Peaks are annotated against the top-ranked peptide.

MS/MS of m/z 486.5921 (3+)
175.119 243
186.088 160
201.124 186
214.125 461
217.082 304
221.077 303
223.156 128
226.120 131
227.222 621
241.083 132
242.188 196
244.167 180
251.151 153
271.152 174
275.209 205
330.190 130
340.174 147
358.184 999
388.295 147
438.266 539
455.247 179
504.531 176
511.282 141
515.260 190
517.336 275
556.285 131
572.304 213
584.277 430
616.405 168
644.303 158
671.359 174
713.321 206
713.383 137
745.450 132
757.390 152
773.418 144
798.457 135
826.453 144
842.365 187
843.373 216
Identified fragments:
  275.209 y2
  388.295 y3
  517.336 y4
  616.405 y5
  745.450 y6
  271.152 b2
  358.184 b3
  584.277 b5
  713.321 b6
  842.365 b7
  340.174 b3-H2O
  330.190 a3
  556.285 a5
Suggested sequence: RNSPEEEVELKK
Match confidence: 99%
Mass error: +1.6 ppm | Explained intensity: 36% | Bond coverage: 8 of 11 | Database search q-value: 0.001 | Source protein: BAG family molecular chaperone regulator 1 (bag1, A5PLC6) | Protein positions: 82-93 | Taxon: Danio rerio | Observed mass: 1456.754 Da | Residues whose order the peaks leave open: R1-N2, P4-E5

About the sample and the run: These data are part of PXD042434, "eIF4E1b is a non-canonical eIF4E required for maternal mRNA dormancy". Sample source (organism): Danio rerio. Cleaved with trypsin. Fragment ions were generated by HCD.